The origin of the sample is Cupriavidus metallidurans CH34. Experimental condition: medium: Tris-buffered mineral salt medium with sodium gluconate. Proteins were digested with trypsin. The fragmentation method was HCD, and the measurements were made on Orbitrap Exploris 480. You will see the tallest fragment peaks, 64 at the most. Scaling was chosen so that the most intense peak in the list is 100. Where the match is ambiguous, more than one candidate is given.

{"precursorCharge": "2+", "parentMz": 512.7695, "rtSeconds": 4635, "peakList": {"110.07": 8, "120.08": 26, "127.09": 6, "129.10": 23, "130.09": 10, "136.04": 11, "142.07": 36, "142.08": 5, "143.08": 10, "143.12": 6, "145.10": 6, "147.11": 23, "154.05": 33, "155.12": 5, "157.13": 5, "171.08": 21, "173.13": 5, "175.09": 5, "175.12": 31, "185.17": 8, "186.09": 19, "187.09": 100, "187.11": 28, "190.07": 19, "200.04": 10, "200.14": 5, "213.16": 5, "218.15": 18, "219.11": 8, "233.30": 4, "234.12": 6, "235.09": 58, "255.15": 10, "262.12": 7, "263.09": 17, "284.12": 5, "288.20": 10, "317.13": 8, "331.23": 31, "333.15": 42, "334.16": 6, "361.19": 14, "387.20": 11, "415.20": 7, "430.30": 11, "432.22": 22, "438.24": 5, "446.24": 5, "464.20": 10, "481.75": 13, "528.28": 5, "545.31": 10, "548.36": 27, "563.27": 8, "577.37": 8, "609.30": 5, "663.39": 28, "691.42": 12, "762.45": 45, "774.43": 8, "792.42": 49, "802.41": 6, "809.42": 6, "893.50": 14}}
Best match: MMANFVLAK, 99%
Mods: none; Chemical formula: C46H77N11O11S2; Calculated mass: 1023.5245 Da; Error: -0.1 ppm; Share of listed intensity explained: 38%; Bonds covered: 8 of 8; From protein: ABC-type transporter, periplasmic component (Rmet_2122, Q1LLH5); Residues: 155-163; Observed mass: 1023.524 Da; Cleavage: one end was not made by the enzyme; Residues whose order the peaks leave open: none
Labelled peaks: 147.11 is y(1) | 218.15 is y(2) | 331.23 is y(3) | 430.30 is y(4) | 577.37 is y(5) | 691.42 is y(6) | 762.45 is y(7) | 893.50 is y(8) | 263.09 is b(2) | 129.10 is y(1)-H2O | 130.09 is y(1)-NH3 | 200.14 is y(2)-H2O | 235.09 is a(2) | 317.13 is internal MAN | 333.15 is internal ANF | 361.19 is internal NFV | 432.22 is internal ANFV | 120.08 is Imm-F